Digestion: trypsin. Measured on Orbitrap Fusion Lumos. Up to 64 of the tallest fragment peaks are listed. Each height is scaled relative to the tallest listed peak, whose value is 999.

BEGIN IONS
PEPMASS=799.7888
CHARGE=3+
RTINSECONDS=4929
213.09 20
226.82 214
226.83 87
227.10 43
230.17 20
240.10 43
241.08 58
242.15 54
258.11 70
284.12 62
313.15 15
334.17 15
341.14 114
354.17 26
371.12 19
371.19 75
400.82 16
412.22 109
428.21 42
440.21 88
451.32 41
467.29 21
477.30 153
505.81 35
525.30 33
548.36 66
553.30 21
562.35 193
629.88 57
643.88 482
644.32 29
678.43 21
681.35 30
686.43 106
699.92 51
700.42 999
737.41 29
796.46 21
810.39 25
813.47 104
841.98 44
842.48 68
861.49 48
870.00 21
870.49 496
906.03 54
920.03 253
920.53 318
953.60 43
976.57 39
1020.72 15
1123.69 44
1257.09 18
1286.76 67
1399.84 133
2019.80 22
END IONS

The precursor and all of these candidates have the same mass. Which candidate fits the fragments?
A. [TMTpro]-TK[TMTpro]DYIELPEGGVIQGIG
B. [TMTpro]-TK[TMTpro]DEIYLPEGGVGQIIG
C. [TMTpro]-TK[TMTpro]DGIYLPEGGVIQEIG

C = [TMTpro]-TK[TMTpro]DGIYLPEGGVIQEIG. b and y ions that find a matching peak: 2 for A, 2 for B and 13 for C.

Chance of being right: 99%
Peaks accounted for: {"477.30": "b3++", "505.81": "b4++", "1123.69": "b5", "562.35": "b5++", "1286.76": "b6", "643.88": "b6++", "1399.84": "b7", "700.42": "b7++", "813.47": "b9++", "841.98": "b10++", "870.49": "b11++", "920.03": "b12++", "976.57": "b13++", "428.21": "y4-H2O", "861.49": "b11-H2O++", "227.10": "internal PE", "240.10": "internal QE-H2O", "242.15": "internal IQ", "258.11": "internal QE", "284.12": "internal PEG", "341.14": "internal PEGG", "371.19": "internal IQE", "440.21": "internal PEGGV", "553.30": "internal PEGGVI", "842.48": "b10++ isotope", "920.53": "b12++ isotope"}